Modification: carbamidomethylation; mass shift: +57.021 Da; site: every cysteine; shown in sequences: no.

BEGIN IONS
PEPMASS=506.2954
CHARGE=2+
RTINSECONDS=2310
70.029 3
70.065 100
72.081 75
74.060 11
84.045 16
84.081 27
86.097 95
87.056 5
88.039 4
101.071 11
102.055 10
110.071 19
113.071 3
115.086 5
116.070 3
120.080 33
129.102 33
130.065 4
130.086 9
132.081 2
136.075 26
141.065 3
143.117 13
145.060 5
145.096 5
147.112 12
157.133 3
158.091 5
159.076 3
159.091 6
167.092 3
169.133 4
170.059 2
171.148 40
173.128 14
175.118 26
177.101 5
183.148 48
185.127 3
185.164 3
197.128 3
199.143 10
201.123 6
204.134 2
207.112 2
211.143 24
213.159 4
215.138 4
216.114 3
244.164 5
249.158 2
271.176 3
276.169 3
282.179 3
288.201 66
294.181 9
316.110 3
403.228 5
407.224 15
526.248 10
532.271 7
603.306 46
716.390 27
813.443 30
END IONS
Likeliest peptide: VVPLAEDIR [0.99]
Mods: none | Theoretical neutral mass: 1010.5760 Da | Backbone bonds with an ion: 7 of 8 | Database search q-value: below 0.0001 | From protein: Uncharacterized protein (PTTT1_LOCUS32615, A0A8J9SQL0) | Position in protein: 74-82 | Taxon: Phaeodactylum tricornutum | Precursor neutral mass: 1010.576 Da | Order not shown by the fragments: none
Annotation: 70.065 immonium P, 72.081 immonium V, 84.045 immonium E-H2O, 86.097 immonium L/I, 88.039 immonium D, 102.055 immonium E, 157.133 internal LA-CO, 158.091 y_1-NH3, 169.133 internal VP-CO, 171.148 a_2, 175.118 y_1, 183.148 internal PL-CO, 185.127 internal LA, 197.128 internal VP, 199.143 b_2, 211.143 internal PL, 271.176 y_2-NH3, 282.179 internal PLA, 288.201 y_2, 316.110 internal AED, 403.228 y_3, 407.224 y_7^2, 526.248 internal PLAED, 532.271 y_4, 603.306 y_5, 716.390 y_6, 813.443 y_7

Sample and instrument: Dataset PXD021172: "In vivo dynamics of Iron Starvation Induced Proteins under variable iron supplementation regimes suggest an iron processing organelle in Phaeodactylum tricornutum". The sample derives from Phaeodactylum tricornutum. Conditions of this sample: material: cells. Digestion of the proteins employed trypsin. Note that the instrument was Q Exactive Plus.